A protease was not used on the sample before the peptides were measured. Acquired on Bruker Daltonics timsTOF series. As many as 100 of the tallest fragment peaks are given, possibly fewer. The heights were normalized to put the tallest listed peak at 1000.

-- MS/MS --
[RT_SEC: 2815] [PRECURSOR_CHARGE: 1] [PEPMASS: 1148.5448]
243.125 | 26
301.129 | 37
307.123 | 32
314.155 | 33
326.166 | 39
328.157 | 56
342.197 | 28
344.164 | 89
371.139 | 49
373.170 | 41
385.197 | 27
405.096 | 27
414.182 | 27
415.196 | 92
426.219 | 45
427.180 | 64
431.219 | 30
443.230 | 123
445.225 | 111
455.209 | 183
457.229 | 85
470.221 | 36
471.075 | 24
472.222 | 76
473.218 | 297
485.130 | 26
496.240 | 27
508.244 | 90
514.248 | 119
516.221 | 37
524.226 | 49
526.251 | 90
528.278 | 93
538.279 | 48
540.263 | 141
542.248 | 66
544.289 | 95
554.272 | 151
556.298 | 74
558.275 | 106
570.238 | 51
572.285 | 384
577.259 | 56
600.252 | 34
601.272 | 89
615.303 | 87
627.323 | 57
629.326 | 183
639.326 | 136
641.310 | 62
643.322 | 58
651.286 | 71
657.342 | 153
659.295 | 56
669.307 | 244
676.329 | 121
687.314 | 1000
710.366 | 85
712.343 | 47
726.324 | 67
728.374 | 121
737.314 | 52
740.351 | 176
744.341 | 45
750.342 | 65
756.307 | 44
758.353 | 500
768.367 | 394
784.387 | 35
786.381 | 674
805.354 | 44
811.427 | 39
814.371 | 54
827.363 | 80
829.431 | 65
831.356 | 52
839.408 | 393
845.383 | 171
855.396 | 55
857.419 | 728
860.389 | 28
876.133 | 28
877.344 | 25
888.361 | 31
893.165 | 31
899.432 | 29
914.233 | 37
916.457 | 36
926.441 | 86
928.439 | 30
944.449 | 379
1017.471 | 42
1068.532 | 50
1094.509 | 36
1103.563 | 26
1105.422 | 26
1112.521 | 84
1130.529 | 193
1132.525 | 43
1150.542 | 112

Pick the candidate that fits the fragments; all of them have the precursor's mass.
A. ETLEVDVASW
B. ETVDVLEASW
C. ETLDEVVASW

A
The b and y ion matches total 9 for A, 4 for B and 5 for C.

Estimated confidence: high
Annotation: 577.259 = y5; 676.329 = y6; 805.354 = y7; 473.218 = b4; 572.285 = b5; 687.314 = b6; 786.381 = b7; 857.419 = b8; 944.449 = b9; 554.272 = b5-H2O; 669.307 = b6-H2O; 768.367 = b7-H2O; 839.408 = b8-H2O; 926.441 = b9-H2O; 445.225 = a4; 544.289 = a5; 829.431 = a8; 916.457 = a9; 1130.529 = precursor-H2O; 342.197 = internal LEV; 373.170 = internal DVAS; 457.229 = internal LEVD